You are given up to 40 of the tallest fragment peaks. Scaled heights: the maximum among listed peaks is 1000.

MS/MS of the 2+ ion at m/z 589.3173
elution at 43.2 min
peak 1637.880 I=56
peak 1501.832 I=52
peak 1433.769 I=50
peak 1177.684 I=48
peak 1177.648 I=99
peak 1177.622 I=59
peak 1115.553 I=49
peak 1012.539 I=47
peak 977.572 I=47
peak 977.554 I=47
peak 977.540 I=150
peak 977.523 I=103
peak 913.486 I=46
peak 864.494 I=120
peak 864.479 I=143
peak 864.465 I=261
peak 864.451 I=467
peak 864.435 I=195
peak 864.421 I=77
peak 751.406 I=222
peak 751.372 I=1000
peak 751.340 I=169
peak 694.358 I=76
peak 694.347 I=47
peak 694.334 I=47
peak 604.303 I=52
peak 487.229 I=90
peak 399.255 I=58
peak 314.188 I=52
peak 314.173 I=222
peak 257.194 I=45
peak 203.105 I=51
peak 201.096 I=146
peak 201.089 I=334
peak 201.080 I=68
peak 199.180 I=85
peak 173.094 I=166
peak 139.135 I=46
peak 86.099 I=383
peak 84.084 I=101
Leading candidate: AEIIGGERSVF, near certain, 99%
Modifications: none
Calculated monoisotopic mass: 1176.6139 Da
Intensity explained: 52%
Bond coverage: 6 of 10
Source protein: Nucleolar pre-ribosomal-associated protein 1 (URB1, O60287)
Residues: 628-638
Observed mass: 1176.620 Da
Annotated peaks: {"y7+": 751.372, "y8+": 864.451, "immonium L/I": 86.099, "b2+": 201.089, "b3+": 314.173, "a2+": 173.094, "y9+": 977.540, "precursor+": 1177.622, "b10+": 1012.539, "y6+": 694.347, "b9+": 913.486}

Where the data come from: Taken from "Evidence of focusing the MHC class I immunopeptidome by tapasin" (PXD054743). The specimen is from Homo sapiens. The study asks whether the peptide-editing chaperone tapasin focuses the MHC class I peptide repertoire toward high-affinity ligands. MHC class I peptides were eluted from 721.220 cells engineered to express tapasin and one of three closely related allomorphs: HLA-B*44:02 (tapasin dependent), HLA-B*44:05 (tapasin independent) or HLA-B*44:05 W147A (tapasin dependent). The peptides of each line were fractionated into pools and analysed by mass spectrometry. Experimental condition: strain: LCL 721.220; material: B-lymphoblast cell line; genotype: HLA-B*44:02 with tapasin; extract: MHC class I immunoaffinity purified peptides, acid eluted; fraction: 8. Sample preparation did not include digestion with a protease. The mass spectrometer was TripleTOF 5600.